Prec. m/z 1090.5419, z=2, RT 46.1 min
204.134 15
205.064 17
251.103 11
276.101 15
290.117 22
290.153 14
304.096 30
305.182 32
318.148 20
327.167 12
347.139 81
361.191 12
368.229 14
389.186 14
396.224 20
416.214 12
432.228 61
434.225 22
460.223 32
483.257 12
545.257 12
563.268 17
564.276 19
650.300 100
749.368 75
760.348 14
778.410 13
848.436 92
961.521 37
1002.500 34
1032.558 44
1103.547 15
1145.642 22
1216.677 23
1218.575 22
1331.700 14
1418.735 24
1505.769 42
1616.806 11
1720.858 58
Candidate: AAM[Oxidation]GISQSSDALAIVVSEETGK
Estimated probability: 0.99
Bonds covered: 17 of 21
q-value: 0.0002
Source protein: Diadenylate cyclase (dacA, A0A1P8JIW7)
Precursor neutral mass: 2179.069 Da
Stretches of unproven order: A1-M3, S6-Q7, G21-K22
Assigned peaks: 204.134 = y2; 305.182 = y3; 434.225 = y4; 563.268 = y5; 650.300 = y6; 749.368 = y7; 848.436 = y8; 961.521 = y9; 1032.558 = y10; 1145.642 = y11; 1216.677 = y12; 1331.700 = y13; 1418.735 = y14; 1505.769 = y15; 1720.858 = y17; 290.117 = b3; 347.139 = b4; 460.223 = b5; 416.214 = y4-18; 545.257 = y5-18; 1616.806 = y16-17; 396.224 = b5-64; 483.257 = b6-64; 432.228 = a5; 205.064 = internal M[Oxidation]G; 276.101 = internal AM[Oxidation]G; 318.148 = internal M[Oxidation]GI; 389.186 = internal AM[Oxidation]GI

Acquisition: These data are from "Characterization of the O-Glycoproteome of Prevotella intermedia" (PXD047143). Derived from Prevotella intermedia ATCC 25611 = DSM 20706. Sample details: strain: ATCC 25611. Cleaved with trypsin. The instrument in this experiment was Orbitrap Fusion Lumos; ions were fragmented by HCD.